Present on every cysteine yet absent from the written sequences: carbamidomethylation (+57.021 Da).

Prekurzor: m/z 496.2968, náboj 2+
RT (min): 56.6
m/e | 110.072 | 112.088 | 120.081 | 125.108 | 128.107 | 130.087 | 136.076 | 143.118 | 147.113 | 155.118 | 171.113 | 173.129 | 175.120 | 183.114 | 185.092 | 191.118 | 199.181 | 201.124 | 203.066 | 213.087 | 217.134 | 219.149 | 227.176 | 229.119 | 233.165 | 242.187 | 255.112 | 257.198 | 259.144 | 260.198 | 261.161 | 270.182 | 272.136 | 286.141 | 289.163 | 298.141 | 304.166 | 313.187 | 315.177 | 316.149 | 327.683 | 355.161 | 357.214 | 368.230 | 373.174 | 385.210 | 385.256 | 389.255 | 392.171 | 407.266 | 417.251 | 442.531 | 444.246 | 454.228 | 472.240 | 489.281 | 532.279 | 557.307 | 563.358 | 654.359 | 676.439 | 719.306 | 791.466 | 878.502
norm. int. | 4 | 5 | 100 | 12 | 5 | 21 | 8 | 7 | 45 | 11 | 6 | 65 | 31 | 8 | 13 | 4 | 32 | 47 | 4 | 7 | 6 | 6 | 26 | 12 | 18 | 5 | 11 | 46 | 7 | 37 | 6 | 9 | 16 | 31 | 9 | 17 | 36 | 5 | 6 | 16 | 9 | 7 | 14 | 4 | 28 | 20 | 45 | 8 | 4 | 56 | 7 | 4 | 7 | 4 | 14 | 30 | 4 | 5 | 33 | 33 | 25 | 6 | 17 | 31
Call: LSDIGVFLK, 0.99
Modifications: none
Precursor mass error: +4.1 ppm
Explained intensity: 61%
Cleavages seen: 7 of 8
Assigned peaks:
* 120.081 = immonium F
* 130.087 = y1-NH3
* 143.118 = int. IG-CO
* 147.113 = y1
* 171.113 = int. IG
* 173.129 = a2
* 183.114 = b2-H2O
* 201.124 = b2
* 203.066 = int. SD
* 229.119 = int. DI
* 233.165 = int. FL-CO
* 242.187 = y2-H2O
* 260.198 = y2
* 261.161 = int. FL
* 270.182 = int. IGV
* 286.141 = int. DIG
* 298.141 = b3-H2O
* 304.166 = int. GVF
* 316.149 = b3
* 373.174 = int. SDIG
* 385.210 = int. DIGV
* 389.255 = y3-H2O
* 407.266 = y3
* 417.251 = int. IGVF
* 563.358 = y5
* 676.439 = y6
* 791.466 = y7
* 878.502 = y8

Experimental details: The protein sample was treated with trypsin for digestion. The data come from Q Exactive.